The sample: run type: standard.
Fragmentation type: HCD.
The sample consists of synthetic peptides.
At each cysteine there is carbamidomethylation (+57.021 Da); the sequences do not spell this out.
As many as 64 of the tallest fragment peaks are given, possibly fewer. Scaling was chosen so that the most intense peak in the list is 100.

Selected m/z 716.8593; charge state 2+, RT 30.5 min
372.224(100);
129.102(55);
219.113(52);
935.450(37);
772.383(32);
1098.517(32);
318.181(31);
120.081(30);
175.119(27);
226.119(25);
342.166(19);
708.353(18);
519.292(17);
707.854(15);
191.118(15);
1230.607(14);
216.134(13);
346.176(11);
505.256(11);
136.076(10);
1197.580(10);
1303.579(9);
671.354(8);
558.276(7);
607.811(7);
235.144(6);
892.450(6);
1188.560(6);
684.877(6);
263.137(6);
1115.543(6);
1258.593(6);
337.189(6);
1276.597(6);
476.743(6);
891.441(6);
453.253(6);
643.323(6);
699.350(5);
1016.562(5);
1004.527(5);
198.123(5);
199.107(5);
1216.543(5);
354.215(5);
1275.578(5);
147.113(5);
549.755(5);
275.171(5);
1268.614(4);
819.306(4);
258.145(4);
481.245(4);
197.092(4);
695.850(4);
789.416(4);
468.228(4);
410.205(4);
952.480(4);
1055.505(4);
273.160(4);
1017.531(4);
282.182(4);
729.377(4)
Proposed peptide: FAVYYGARGCLR
ID confidence: 0.99
Other possibilities: nothing close
Mods: only the fixed ones
Molecular formula: C65H97N19O16S
Calculated mass: 1431.7081 Da
Explained intensity: 52%
Cleavages seen: 7 of 11
Annotation:
  175.119 y1
  505.256 y4
  789.416 y7
  952.480 y8
  476.743 y8++
  1115.543 y9
  558.276 y9++
  607.811 y10++
  643.323 y11++
  219.113 b2
  318.181 b3
  481.245 b4
  1258.593 b11
  772.383 y7-NH3
  935.450 y8-NH3
  468.228 y8-NH3++
  1098.517 y9-NH3
  549.755 y9-NH3++
  1197.580 y10-NH3
  1268.614 y11-NH3
  191.118 a2
  453.253 a4
  1230.607 a11
  707.854 prec-H2O++
  708.353 prec-NH3++
  235.144 int. VY-CO
  263.137 int. VY
  120.081 imm. F
  136.076 imm. Y